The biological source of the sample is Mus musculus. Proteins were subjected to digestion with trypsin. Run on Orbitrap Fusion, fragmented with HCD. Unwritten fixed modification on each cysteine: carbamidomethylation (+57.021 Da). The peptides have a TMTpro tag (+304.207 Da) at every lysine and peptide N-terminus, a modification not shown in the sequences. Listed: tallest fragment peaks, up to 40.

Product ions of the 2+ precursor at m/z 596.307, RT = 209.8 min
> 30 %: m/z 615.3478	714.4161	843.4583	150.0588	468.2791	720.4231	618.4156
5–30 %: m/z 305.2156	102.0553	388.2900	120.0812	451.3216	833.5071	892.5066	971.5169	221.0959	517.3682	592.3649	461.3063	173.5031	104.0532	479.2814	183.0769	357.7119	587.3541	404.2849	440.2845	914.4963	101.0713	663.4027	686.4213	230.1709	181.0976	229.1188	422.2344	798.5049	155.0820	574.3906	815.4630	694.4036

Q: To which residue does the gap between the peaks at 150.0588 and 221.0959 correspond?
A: The gap amounts to 71.0371; the matching residue is alanine (A) at residue mass 71.0371.

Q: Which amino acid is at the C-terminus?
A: That is methionine (M).

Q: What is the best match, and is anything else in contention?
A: YFVEAGAM
Estimated probability: 99%
Close rivals: nothing close

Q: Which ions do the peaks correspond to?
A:
102.0553 → immonium E
104.0532 → immonium M
120.0812 → immonium F
150.0588 → y1
221.0959 → y2
229.1188 → VE internal
305.2156 → whole tag
440.2845 → a1
468.2791 → b1
587.3541 → a2
615.3478 → b2
686.4213 → a3
714.4161 → b3
815.4630 → a4
843.4583 → b4
914.4963 → b5
971.5169 → b6

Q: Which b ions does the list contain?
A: b1, b2, b3, b4, b5 and b6.

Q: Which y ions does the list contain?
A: y1 and y2.